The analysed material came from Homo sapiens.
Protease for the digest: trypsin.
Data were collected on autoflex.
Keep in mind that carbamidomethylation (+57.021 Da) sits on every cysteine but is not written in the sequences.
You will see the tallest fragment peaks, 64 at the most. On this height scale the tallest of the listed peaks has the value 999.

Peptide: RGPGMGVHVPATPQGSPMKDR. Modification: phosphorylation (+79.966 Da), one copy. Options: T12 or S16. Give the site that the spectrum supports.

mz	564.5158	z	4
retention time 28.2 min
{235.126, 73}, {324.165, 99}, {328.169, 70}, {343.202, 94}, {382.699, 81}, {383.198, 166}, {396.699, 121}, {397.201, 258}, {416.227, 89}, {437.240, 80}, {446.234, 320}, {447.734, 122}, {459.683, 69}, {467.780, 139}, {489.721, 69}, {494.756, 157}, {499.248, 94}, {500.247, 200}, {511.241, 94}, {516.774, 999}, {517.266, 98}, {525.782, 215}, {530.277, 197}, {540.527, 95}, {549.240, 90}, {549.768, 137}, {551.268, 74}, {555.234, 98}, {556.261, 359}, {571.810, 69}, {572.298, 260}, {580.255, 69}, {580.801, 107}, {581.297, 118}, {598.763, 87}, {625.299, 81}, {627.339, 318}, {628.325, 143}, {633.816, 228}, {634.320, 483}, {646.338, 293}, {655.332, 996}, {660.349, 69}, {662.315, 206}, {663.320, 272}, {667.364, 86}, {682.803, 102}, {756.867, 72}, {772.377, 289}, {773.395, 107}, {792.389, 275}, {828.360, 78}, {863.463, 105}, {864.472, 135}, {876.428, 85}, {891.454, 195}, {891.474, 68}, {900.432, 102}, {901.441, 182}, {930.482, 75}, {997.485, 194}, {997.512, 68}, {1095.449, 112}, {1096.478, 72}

The peptide is RGPGMGVHVPATPQGS(+79.97)PMKDR; the site is S16. Compatible with b12²⁺ at 580.801 and y9 at 1095.449: S16. Not compatible: T12.

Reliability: 99%
Ions assigned: 328.169: b7²⁺ | 396.699: b8²⁺ | 446.234: b9²⁺ | 494.756: b10²⁺ | 499.248: b5 | 511.241: y19⁴⁺ | 530.277: b11²⁺ | 549.768: y10-H3PO4²⁺ | 556.261: b6 | 572.298: b12-NH3²⁺ | 580.801: b12²⁺ | 581.297: b12²⁺ isotope | 598.763: y10²⁺ | 627.339: a7 | 628.325: y5-H2O | 633.816: y12-H3PO4²⁺ | 646.338: y5 | 655.332: b7 | 682.803: y12²⁺ | 772.377: y7-H3PO4 | 792.389: b8 | 863.463: a9 | 891.454: b9 | 900.432: y8-H3PO4 | 997.485: y9-H3PO4 | 1095.449: y9